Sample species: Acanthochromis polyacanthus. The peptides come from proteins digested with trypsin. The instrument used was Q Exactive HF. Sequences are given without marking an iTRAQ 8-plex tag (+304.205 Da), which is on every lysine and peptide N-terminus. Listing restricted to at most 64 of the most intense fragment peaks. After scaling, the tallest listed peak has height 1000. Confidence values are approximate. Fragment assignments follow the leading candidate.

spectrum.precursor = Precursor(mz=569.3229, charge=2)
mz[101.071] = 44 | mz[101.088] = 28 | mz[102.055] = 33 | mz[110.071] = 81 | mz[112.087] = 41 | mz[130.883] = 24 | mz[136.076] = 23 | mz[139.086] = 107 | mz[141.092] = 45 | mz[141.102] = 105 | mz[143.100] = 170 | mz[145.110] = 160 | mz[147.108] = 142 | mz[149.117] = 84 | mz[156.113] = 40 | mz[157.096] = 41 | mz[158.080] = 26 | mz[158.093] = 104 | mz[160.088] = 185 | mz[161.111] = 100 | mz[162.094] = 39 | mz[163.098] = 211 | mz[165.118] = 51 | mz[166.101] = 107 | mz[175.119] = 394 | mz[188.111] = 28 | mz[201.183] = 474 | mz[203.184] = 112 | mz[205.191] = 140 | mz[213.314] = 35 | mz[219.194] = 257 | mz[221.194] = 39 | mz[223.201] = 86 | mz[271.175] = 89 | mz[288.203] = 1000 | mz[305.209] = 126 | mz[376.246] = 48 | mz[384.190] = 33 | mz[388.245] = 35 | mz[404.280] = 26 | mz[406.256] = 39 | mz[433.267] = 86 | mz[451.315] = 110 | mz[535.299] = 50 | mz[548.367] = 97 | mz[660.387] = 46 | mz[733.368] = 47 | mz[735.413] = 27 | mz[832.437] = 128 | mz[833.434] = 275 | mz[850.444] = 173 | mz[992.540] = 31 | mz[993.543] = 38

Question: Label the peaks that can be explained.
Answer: 175.119 = y1, 288.203 = y2, 406.256 = b1, 535.299 = b2, 735.413 = b4, 850.444 = b5, 158.093 = y1-NH3, 271.175 = y2-NH3, 832.437 = b5-H2O, 102.055 = E immonium, 112.087 = R-NH3 immonium, 305.209 = cleaved tag

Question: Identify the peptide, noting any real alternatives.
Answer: TEISDLR (95%)

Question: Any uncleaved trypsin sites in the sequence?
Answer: It has none.

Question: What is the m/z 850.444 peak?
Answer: Peak m/z 850.444 -> b5: the first 5 residues (TEISD), charge 1+.

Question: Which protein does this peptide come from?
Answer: Si:ch211-156l18.7 (A0A3Q1F4C7), residues 301 to 307.